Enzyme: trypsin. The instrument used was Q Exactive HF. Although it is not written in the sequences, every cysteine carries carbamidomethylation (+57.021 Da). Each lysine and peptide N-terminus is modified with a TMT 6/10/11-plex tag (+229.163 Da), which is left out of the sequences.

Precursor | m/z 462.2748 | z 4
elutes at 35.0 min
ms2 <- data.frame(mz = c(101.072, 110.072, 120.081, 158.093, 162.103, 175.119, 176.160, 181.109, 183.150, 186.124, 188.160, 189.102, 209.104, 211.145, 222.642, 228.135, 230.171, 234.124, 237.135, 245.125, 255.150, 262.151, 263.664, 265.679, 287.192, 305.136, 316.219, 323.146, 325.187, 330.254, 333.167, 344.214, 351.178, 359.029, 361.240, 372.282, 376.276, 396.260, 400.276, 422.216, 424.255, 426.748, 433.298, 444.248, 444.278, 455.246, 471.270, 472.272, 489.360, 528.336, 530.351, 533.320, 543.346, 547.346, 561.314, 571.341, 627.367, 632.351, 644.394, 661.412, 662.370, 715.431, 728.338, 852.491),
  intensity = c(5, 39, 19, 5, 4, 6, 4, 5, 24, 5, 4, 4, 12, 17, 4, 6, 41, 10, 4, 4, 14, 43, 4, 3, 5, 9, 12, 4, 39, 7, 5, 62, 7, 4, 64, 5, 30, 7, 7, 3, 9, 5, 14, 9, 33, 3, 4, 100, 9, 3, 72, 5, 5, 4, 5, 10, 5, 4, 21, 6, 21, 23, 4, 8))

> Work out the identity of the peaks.
376.276  y1
433.298  y2
530.351  y3
265.679  y3(2+)
644.394  y4
715.431  y5
852.491  y6
426.748  y6(2+)
344.214  b1
472.272  b2
571.341  b3
627.367  y4-17
455.246  b2-17
316.219  a1
444.278  a2
543.346  a3
181.109  int(HA-28)
183.150  int(PI-28)
209.104  int(HA)
211.145  int(PI)
228.135  int(QV)
237.135  int(VH)
323.146  int(HAN)
325.187  int(QVP)
351.178  int(NVH)
422.216  int(NVHA)
424.255  int(VPIN)
561.314  int(PINVH)
632.351  int(PINVHA)
101.072  imm(Q)
110.072  imm(H)
230.171  whole tag

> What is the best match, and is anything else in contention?
NQVPINVHANPGK
Probability: 99%
Lower-ranked matches: none found

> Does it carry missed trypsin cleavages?
No missed sites.

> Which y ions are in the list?
y1, y2, y3, y4, y5 and y6.

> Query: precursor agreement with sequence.
With a calculated m/z of 462.2729, the error comes to +4.0 ppm.

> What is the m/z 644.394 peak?
What appears at m/z 644.394 is y4, namely the last 4 residues (NPGK), charge 1+.